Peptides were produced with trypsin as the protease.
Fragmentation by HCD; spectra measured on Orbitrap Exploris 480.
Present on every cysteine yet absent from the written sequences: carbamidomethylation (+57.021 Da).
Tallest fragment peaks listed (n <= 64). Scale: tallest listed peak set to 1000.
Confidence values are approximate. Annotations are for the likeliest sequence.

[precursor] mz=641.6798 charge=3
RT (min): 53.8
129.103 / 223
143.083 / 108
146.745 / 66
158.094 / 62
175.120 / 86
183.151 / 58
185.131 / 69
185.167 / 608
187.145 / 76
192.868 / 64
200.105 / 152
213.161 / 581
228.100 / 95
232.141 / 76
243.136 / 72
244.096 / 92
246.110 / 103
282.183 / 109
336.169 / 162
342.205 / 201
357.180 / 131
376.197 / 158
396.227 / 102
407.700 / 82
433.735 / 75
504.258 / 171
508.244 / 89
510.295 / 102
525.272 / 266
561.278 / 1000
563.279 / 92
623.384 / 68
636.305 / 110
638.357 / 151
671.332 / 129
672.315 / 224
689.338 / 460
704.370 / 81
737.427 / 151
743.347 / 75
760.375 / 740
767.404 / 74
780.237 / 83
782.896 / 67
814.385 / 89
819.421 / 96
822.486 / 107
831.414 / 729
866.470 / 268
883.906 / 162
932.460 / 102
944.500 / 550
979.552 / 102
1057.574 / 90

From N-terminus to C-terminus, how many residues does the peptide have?
Number of residues: 19.

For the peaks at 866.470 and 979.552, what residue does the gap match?
The separation is 113.082, consistent with leucine or isoleucine (L/I) at residue mass 113.084.

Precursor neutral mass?
Subtract 1.00728 from the m/z and multiply the result by 3: 1922.018 Da.

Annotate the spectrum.
175.120 y1 +R | 232.141 y2 +G | 376.197 y4 +GS | 504.258 y5 +Q | 561.278 y6 +G | 689.338 y7 +Q | 760.375 y8 +A | 831.414 y9 +A | 944.500 y10 +L | 1057.574 y11 +L | 213.161 b2 +VL | 342.205 b3 +E | 510.295 b5 +PA | 623.384 b6 +L | 737.427 b7 +N | 866.470 b8 +E | 979.552 b9 +L | 158.094 y1-NH3 | 671.332 y7-H2O | 672.315 y7-NH3 | 336.169 y7-H2O++ | 743.347 y8-NH3 | 814.385 y9-NH3 | 407.700 y9-NH3++ | 185.167 a2 | 143.083 int. AA | 185.131 int. AL | 200.105 int. AQ | 243.136 int. LE | 244.096 int. NE | 282.183 int. PAL | 357.180 int. LNE | 396.227 int. PALN | 525.272 int. PALNE | 638.357 int. PALNEL

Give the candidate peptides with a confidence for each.
VLEPALNELLAAQGQGSGR, 99%

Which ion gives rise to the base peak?
That peak, m/z 561.278, is y6: the last 6 residues (GQGSGR), charge 1+.

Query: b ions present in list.
b2, b3, b5, b6, b7, b8 and b9.